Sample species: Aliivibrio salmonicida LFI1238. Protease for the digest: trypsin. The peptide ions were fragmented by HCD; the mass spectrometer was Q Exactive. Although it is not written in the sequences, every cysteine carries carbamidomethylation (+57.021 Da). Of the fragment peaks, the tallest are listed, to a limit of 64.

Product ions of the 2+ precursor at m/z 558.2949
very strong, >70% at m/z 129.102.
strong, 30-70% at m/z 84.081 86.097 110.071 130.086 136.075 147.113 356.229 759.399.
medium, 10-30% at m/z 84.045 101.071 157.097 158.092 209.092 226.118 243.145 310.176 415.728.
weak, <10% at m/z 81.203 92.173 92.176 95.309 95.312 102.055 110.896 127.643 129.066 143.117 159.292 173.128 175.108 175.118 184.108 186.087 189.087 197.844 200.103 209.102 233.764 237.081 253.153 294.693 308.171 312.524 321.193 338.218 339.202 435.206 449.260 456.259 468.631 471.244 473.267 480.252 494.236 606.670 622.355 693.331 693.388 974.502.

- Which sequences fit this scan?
    GVEHAAQLYK (99%)

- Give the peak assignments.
  147.11 [y1], 310.18 [y2], 622.36 [y5], 693.39 [y6], 415.73 [y7 2+], 480.25 [y8 2+], 157.10 [b2], 494.24 [b5], 693.33 [b7], 130.09 [y1-NH3], 471.24 [y8-H2O 2+], 129.10 [a2], 200.10 [internal AQ], 209.10 [internal HA], 84.05 [immonium E-H2O], 84.08 [immonium K-NH3], 86.10 [immonium L/I], 101.07 [immonium Q], 102.06 [immonium E], 110.07 [immonium H], 136.08 [immonium Y]

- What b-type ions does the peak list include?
  b2, b5 and b7.